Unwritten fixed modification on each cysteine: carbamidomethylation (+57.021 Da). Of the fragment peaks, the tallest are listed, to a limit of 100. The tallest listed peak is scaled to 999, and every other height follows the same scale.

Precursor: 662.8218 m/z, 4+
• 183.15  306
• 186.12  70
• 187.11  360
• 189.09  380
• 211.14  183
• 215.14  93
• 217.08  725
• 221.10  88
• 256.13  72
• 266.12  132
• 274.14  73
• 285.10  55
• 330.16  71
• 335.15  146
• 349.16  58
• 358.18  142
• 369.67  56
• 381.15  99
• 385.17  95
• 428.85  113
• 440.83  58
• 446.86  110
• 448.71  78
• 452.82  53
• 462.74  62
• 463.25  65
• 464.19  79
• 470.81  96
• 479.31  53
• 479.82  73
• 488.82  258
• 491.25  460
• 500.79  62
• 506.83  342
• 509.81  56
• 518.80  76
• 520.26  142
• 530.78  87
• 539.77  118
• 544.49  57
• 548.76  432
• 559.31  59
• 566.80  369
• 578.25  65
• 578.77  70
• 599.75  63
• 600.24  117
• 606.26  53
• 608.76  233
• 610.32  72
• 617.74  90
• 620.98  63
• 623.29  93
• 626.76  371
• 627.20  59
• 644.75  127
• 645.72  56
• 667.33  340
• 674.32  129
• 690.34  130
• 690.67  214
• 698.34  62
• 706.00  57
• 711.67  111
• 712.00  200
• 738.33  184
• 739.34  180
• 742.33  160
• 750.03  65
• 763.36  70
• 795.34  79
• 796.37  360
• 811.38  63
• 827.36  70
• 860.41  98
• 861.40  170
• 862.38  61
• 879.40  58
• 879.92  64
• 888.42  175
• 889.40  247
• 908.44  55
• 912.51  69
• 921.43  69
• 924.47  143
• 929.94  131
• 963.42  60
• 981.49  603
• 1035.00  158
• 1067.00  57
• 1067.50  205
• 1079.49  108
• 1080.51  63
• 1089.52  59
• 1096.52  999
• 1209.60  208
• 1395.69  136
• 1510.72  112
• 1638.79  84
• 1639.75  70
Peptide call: unknown
Precursor neutral mass: 2647.258 Da

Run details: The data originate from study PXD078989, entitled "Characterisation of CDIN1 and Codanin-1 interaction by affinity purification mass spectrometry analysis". Sampled organism(s): Homo sapiens. Digestion was done with trypsin. Spectra were recorded on Q Exactive using HCD fragmentation.